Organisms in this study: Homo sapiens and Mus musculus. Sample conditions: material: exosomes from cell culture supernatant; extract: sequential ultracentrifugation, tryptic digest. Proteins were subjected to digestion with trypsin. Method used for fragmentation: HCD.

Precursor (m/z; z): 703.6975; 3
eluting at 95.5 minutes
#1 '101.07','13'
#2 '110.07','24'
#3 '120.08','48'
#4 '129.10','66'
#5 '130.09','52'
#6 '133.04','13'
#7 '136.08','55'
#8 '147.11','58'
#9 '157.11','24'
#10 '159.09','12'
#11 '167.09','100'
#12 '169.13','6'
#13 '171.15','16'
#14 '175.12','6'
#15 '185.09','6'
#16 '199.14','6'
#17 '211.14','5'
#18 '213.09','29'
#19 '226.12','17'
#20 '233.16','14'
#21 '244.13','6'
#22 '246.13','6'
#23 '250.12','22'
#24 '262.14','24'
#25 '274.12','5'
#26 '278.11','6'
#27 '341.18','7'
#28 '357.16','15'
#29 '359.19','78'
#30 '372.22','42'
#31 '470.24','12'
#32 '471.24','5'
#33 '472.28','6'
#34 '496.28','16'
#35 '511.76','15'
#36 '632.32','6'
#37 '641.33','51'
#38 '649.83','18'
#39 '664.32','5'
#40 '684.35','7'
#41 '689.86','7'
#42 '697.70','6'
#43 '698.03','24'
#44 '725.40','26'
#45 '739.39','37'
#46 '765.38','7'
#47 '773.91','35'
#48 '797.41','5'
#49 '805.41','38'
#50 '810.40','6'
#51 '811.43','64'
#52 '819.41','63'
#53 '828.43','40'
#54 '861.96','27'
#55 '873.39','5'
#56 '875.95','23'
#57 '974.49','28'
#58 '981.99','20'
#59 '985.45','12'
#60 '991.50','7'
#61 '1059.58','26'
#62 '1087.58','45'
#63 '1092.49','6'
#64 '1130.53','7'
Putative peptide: RPIELSDYIH[Carbamidomethyl]PVC[Carbamidomethyl]LPDK (prob. 0.90)
Modifications: carbamidomethylation on H10 and carbamidomethylation on C13
Backbone bonds with an ion: 11 of 16
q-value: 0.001
Source protein: Prothrombin (F2, P00735)
Stretches of unproven order: R1-E4, L5-D7
Fragment ions: y1+ = 147.11; y2+ = 262.14; y3+ = 359.19; y4+ = 472.28; y7+ = 828.43; y8++ = 511.76; y10++ = 649.83; b4+ = 496.28; b7+ = 811.43; b8+ = 974.49; b9+ = 1087.58; b10++ = 641.33; b11++ = 689.86; b12++ = 739.39; b13++ = 819.41; b14++ = 875.95; b16++ = 981.99; y1-H2O+ = 129.10; y1-NH3+ = 130.09; y2-H2O+ = 244.13; y3-H2O+ = 341.18; b3-H2O++ = 175.12; a9+ = 1059.58; precursor-H2O+++ = 697.70; precursor-NH3+++ = 698.03; int(PD-CO) = 185.09; int(PI) = 211.14; int(PD) = 213.09; int(C[Carbamidomethyl]L-CO) = 246.13; int(C[Carbamidomethyl]L) = 274.12; int(PVC[Carbamidomethyl]) = 357.16; int(PVC[Carbamidomethyl]L) = 470.24; imm H = 110.07; imm C(cam) = 133.04; imm Y = 136.08